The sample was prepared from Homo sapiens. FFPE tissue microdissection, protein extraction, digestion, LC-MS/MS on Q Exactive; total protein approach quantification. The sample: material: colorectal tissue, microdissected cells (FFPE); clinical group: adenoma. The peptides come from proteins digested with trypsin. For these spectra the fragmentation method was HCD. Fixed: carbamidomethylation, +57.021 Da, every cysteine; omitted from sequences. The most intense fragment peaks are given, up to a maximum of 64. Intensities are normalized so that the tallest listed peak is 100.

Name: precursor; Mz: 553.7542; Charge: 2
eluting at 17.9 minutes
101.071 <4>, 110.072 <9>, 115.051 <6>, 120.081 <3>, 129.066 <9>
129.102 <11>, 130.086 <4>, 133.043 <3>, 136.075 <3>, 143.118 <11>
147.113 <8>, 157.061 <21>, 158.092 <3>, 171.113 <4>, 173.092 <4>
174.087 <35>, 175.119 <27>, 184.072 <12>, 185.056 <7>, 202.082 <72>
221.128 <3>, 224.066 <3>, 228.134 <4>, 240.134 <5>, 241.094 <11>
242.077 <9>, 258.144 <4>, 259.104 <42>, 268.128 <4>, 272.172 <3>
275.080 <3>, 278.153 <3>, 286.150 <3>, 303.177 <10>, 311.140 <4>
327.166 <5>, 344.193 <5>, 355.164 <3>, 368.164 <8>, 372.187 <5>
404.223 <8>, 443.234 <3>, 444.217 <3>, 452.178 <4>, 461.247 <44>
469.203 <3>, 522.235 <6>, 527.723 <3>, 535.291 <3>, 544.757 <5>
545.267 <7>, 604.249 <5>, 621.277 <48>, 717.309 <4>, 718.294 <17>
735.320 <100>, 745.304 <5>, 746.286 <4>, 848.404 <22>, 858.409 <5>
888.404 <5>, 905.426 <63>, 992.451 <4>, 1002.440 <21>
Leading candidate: NSGLNCGTQR
Estimated confidence: very strong
Other possibilities: none
Modified residues: only the fixed ones; Chemical formula: C41H71N17O17S; Matched intensity: 79%; Bonds covered: 9 of 9; Source protein: Transcriptional repressor NF-X1 (NFX1, Q12986); Position in protein: 27-36; Species: Homo sapiens; Precursor neutral mass: 1105.494 Da
Peak labels: 735.32 -> y6, 202.08 -> b2, 905.43 -> y8, 621.28 -> y5, 461.25 -> y4, 259.10 -> b3, 174.09 -> a2, 175.12 -> y1, 848.40 -> y7, 718.29 -> y6-NH3, 184.07 -> b2-H2O, 241.09 -> b3-H2O, 143.12 -> int GL-CO, 303.18 -> y2, 242.08 -> b3-NH3, 404.22 -> y3, 368.16 -> y6^2, 185.06 -> b2-NH3, 372.19 -> b4, 344.19 -> a4, 604.25 -> y5-NH3, 240.13 -> int SGL-H2O, 888.40 -> y8-NH3, 992.45 -> y9, 311.14 -> y5^2, 258.14 -> int SGL, 101.07 -> immonium Q, 171.11 -> int GL, 717.31 -> y6-H2O, 228.13 -> int LN, 275.08 -> int NC, 444.22 -> y4-NH3, 443.23 -> y4-H2O, 469.20 -> b5-NH3, 286.15 -> y2-NH3, 158.09 -> y1-NH3, 355.16 -> b4-NH3, 133.04 -> immonium C(cam)